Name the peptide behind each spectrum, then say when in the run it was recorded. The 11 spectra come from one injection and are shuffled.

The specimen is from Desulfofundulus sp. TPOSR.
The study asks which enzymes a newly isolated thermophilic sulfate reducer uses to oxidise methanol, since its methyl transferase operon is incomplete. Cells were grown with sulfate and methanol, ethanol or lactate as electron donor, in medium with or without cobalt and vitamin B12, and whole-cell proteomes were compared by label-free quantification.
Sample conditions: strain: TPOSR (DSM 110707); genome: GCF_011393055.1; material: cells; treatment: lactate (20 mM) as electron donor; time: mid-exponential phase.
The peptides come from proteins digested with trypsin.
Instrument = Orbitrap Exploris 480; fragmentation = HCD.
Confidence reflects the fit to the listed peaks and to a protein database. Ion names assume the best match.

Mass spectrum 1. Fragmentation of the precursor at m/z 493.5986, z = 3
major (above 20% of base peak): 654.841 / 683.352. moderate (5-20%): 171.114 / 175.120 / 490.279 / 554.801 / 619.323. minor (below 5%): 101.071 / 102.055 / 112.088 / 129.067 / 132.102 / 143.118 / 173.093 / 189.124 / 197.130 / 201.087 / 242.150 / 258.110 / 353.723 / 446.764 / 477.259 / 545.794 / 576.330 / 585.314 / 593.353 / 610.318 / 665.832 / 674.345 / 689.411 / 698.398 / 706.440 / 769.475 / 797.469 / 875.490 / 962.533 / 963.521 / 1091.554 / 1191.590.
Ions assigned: y1 = 175.120 | y4 = 593.353 | y5 = 706.440 | y5(2+) = 353.723 | y6(2+) = 446.764 | y7(2+) = 490.279 | y8(2+) = 554.801 | y9(2+) = 619.323 | y10(2+) = 654.841 | y11(2+) = 683.352 | b2 = 171.114 | b3 = 242.150 | y3-NH3 = 477.259 | y4-NH3 = 576.330 | y5-NH3 = 689.411 | y6-NH3 = 875.490 | y7-NH3 = 962.533 | y8-H2O(2+) = 545.794 | y9-H2O(2+) = 610.318 | y11-H2O(2+) = 674.345 | a2 = 143.118 | int(GA-CO) = 101.071 | int(GA) = 129.067 | int(AE-CO) = 173.093 | int(AE) = 201.087 | int(GAE) = 258.110 | immonium E = 102.055 | immonium R-NH3 = 112.088
Best hit: LGAEESWIVYRR
Reliability: almost certain
Eluted at 27.8 min

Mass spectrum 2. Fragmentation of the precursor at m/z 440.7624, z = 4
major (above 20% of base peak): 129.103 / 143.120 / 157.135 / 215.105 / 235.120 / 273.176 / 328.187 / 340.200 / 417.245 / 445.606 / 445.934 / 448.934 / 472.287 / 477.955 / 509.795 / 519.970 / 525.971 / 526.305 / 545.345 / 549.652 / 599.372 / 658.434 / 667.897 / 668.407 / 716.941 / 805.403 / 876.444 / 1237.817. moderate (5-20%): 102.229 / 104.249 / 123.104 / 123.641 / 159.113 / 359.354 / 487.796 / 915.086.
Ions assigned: y3 = 417.245 | y4 = 545.345 | y4(2+) = 273.176 | y5 = 658.434 | y11(2+) = 599.372 | y12(2+) = 667.897 | y12(3+) = 445.606 | y13(3+) = 477.955 | y15(3+) = 525.971 | y16(3+) = 549.652 | a2 = 157.135 | int(PH) = 235.120 | y15(3+) 13C = 526.305
Best hit: LAGSPHGLANALLKLER
Reliability: almost certain
Eluted at 30.6 min

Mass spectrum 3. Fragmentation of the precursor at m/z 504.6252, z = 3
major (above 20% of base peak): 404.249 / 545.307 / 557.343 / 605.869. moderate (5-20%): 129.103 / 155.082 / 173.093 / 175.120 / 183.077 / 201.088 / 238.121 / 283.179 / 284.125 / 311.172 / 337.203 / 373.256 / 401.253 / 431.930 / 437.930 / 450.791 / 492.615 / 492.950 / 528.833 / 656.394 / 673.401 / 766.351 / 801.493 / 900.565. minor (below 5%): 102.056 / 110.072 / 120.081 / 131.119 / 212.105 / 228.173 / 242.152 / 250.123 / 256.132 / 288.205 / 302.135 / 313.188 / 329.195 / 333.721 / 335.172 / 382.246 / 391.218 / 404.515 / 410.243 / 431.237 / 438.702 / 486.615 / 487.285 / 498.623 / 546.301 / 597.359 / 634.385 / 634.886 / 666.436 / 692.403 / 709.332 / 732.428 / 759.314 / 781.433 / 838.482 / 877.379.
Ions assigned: y1 = 175.120 | y3 = 373.256 | y5 = 545.307 | y6 = 673.401 | y6(2+) = 337.203 | y7 = 801.493 | y7(2+) = 401.253 | y8 = 900.565 | y8(2+) = 450.791 | y10(2+) = 528.833 | y11(2+) = 557.343 | y12(2+) = 605.869 | y12(3+) = 404.249 | y13(2+) = 656.394 | y13(3+) = 437.930 | b2 = 201.088 | b3 = 302.135 | y12-NH3(2+) = 597.359 | b2-H2O = 183.077 | b3-H2O = 284.125 | a1 = 102.056 | a2 = 173.093 | parent-H2O(3+) = 498.623 | int(PG) = 155.082 | int(PGG) = 212.105 | int(VK) = 228.173 | int(TPG-H2O) = 238.121 | int(TPG) = 256.132 | int(PGGV) = 311.172 | int(GGVV) = 313.188 | int(PGGVV) = 410.243
Best hit: EATPGGVVKKGDVVR
Reliability: almost certain
Eluted at 12.4 min

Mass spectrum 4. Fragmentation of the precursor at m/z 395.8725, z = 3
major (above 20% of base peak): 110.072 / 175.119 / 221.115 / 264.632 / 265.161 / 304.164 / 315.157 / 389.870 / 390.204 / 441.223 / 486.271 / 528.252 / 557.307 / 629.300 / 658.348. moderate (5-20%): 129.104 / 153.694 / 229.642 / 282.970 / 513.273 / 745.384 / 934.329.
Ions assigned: y1 = 175.119 | y2 = 304.164 | y3 = 441.223 | y3(2+) = 221.115 | y4 = 528.252 | y4(2+) = 264.632 | y5 = 629.300 | y5(2+) = 315.157 | b4 = 486.271 | b5 = 557.307 | b6 = 658.348 | b7 = 745.384 | parent-H2O(3+) = 389.870 | parent-NH3(3+) = 390.204 | immonium H = 110.072
Best hit: IRDTATSHER
Reliability: almost certain
Eluted at 6.7 min

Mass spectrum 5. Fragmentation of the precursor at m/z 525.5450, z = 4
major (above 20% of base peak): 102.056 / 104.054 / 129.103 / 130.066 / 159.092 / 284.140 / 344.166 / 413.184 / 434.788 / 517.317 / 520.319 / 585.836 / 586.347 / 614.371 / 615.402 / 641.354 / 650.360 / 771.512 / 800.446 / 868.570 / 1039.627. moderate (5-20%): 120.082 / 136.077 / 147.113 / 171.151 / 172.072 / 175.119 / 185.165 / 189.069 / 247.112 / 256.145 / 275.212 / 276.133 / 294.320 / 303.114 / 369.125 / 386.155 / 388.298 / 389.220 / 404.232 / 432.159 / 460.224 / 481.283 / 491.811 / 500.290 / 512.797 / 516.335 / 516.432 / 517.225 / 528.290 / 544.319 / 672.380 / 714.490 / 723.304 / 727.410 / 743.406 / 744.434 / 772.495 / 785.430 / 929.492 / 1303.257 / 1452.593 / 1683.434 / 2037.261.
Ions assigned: y1 = 147.113 | y2 = 275.212 | y3 = 388.298 | y6 = 714.490 | y7 = 771.512 | y8 = 868.570 | y8(2+) = 434.788 | y9(2+) = 491.811 | y10 = 1039.627 | y10(2+) = 520.319 | y11(2+) = 585.836 | y12(2+) = 650.360 | y13(2+) = 743.406 | y14(3+) = 528.290 | b3 = 404.232 | b4 = 517.317 | b5 = 614.371 | b6 = 800.446 | b7 = 929.492 | y1-H2O = 129.103 | y12-H2O(2+) = 641.354 | b4-NH3 = 500.290 | int(GN) = 172.072 | int(MG) = 189.069 | int(PW-CO) = 256.145 | int(PW) = 284.140 | int(MGN) = 303.114 | int(QFL) = 389.220 | int(PWE) = 413.184 | int(EMGN) = 432.159 | int(PGVQV) = 481.283 | immonium E = 102.056 | immonium M = 104.054 | immonium F = 120.082 | immonium W = 159.092
Best hit: KQFLPWEMGNPGVQVLKK
Reliability: almost certain
Eluted at 31.5 min

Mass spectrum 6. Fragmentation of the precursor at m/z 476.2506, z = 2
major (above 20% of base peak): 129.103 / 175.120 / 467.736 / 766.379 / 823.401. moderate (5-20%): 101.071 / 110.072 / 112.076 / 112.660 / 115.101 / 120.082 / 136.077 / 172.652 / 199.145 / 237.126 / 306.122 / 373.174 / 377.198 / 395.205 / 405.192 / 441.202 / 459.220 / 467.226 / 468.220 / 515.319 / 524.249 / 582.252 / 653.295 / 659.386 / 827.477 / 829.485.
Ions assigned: y1 = 175.120 | y3 = 395.205 | y4 = 524.249 | y5 = 653.295 | y6 = 766.379 | y7 = 823.401 | y3-H2O = 377.198 | parent-NH3(2+) = 467.736 | immonium Y = 136.077
Best hit: KGLEEGYR
Reliability: almost certain
Eluted at 11.8 min

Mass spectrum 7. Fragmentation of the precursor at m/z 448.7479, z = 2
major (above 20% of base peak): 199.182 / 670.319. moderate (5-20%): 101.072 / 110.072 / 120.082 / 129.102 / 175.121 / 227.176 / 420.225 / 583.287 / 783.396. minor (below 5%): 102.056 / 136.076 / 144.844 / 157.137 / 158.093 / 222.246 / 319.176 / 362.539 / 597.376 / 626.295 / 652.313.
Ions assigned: y1 = 175.121 | y3 = 319.176 | y4 = 420.225 | y5 = 583.287 | y6 = 670.319 | y7 = 783.396 | b2 = 227.176 | y1-NH3 = 158.093 | y6-H2O = 652.313 | a2 = 199.182 | immonium Y = 136.076
Best hit: LISYTGSR
Reliability: almost certain
Eluted at 16.5 min

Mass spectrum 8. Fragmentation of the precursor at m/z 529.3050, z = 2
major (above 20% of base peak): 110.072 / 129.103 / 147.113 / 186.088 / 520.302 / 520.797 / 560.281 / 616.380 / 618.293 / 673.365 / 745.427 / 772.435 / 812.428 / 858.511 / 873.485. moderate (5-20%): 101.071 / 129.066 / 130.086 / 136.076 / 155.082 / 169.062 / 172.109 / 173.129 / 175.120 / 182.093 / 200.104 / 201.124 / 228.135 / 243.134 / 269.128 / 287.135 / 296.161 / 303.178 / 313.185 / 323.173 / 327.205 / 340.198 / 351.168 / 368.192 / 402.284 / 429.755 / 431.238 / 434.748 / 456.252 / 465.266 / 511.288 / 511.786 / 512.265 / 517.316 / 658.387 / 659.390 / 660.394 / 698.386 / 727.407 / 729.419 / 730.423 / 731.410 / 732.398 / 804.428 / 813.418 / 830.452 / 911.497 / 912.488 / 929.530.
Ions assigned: y1 = 147.113 | y3 = 402.284 | y4 = 517.316 | y5 = 616.380 | y6 = 745.427 | y7 = 858.511 | y7(2+) = 429.755 | y8 = 929.530 | y8(2+) = 465.266 | b2 = 200.104 | b3 = 313.185 | b7 = 812.428 | b8 = 911.497 | b8(2+) = 456.252 | y1-H2O = 129.103 | y1-NH3 = 130.086 | y6-H2O = 727.407 | b2-H2O = 182.093 | b3-NH3 = 296.161 | a1 = 101.071 | a2 = 172.109 | parent-H2O(2+) = 520.302 | parent-NH3(2+) = 520.797 | int(LE) = 243.134
Best hit: QALEVDRVK
Reliability: almost certain
Eluted at 13.8 min

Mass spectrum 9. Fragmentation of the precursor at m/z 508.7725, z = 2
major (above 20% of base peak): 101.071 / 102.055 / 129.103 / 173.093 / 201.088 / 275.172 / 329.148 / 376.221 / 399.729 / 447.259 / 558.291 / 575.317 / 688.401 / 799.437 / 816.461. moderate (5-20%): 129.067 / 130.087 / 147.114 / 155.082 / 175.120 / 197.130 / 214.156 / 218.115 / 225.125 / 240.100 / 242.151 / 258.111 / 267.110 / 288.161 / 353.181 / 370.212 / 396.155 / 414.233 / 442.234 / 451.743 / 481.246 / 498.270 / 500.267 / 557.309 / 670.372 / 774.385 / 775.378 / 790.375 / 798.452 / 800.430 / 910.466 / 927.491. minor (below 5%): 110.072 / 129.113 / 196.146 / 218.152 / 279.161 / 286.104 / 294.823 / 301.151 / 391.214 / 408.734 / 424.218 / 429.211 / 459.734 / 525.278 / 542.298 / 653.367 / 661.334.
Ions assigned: y1 = 147.114 | y2 = 218.152 | y3 = 275.172 | y4 = 376.221 | y5 = 447.259 | y6 = 575.317 | y6(2+) = 288.161 | y7 = 688.401 | y8 = 816.461 | y8(2+) = 408.734 | b2 = 201.088 | b3 = 329.148 | b4 = 442.234 | y1-H2O = 129.103 | y1-NH3 = 130.087 | y6-H2O = 557.309 | y6-NH3 = 558.291 | y6-H2O(2+) = 279.161 | y8-H2O = 798.452 | y8-NH3 = 799.437 | y8-H2O(2+) = 399.729 | y9-H2O = 927.491 | b4-H2O = 424.218 | a2 = 173.093 | a3 = 301.151 | parent-NH3(2+) = 500.267 | int(GA) = 129.067 | int(QI-CO) = 214.156 | int(EQ-H2O) = 240.100 | int(QI) = 242.151 | int(EQ) = 258.111 | int(QIQ) = 370.212 | immonium Q = 101.071 | immonium E = 102.055
Best hit: AEQIQATGAK
Reliability: almost certain
Eluted at 9.5 min

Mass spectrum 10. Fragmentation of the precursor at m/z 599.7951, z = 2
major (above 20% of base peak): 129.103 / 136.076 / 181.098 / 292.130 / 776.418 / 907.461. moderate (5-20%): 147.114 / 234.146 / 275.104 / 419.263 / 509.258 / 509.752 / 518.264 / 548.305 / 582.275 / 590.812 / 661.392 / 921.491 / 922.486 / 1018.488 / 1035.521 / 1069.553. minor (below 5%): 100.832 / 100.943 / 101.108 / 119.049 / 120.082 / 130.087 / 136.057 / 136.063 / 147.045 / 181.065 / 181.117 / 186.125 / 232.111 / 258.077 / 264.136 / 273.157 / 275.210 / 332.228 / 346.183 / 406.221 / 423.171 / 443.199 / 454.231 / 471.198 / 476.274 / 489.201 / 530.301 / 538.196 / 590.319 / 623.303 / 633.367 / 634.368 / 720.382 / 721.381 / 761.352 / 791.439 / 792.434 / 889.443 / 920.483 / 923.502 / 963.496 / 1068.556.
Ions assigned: y1 = 147.114 | y2 = 275.210 | y3 = 332.228 | y4 = 419.263 | y5 = 548.305 | y6 = 661.392 | y7 = 776.418 | y8 = 907.461 | y8(2+) = 454.231 | y9 = 1035.521 | y9(2+) = 518.264 | b2 = 292.130 | b3 = 423.171 | b4 = 538.196 | y1-H2O = 129.103 | y1-NH3 = 130.087 | y5-H2O = 530.301 | y8-H2O = 889.443 | y9-NH3 = 1018.488 | y9-H2O(2+) = 509.258 | y9-NH3(2+) = 509.752 | b2-NH3 = 275.104 | a2 = 264.136 | int(GK) = 186.125 | int(SGK) = 273.157 | int(MDIE) = 489.201 | immonium K = 101.108 | immonium Y = 136.076
Best hit: YQMDIESGKK
Reliability: almost certain
Eluted at 15.0 min

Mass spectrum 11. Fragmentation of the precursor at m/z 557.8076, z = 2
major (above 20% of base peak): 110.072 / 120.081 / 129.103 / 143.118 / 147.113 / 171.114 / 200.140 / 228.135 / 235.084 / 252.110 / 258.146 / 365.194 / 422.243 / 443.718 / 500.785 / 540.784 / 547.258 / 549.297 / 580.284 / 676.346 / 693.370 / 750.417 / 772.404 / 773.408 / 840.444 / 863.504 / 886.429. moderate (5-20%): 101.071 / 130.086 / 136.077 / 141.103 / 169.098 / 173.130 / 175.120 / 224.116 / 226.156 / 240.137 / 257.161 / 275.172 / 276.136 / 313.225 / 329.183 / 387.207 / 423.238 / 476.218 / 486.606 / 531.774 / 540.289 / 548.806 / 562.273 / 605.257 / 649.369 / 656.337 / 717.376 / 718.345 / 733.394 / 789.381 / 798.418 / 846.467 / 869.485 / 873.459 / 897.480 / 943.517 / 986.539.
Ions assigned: y1 = 147.113 | y2 = 275.172 | y3 = 422.243 | y5 = 649.369 | y6 = 750.417 | y7 = 863.504 | y8(2+) = 500.785 | b2 = 252.110 | b3 = 365.194 | b5 = 580.284 | b6 = 693.370 | b7 = 840.444 | y1-H2O = 129.103 | y1-NH3 = 130.086 | y2-H2O = 257.161 | y2-NH3 = 258.146 | y6-NH3 = 733.394 | y7-NH3 = 846.467 | b2-NH3 = 235.084 | b5-H2O = 562.273 | b6-NH3 = 676.346 | a2 = 224.116 | parent-H2O(2+) = 548.806 | parent-NH3(2+) = 549.297 | int(NI-CO) = 200.140 | int(NI) = 228.135 | int(FQ) = 276.136 | int(LTN) = 329.183 | immonium Q = 101.071 | immonium H = 110.072 | immonium F = 120.081
Best hit: NHLTNIFQK
Reliability: almost certain
Eluted at 21.9 min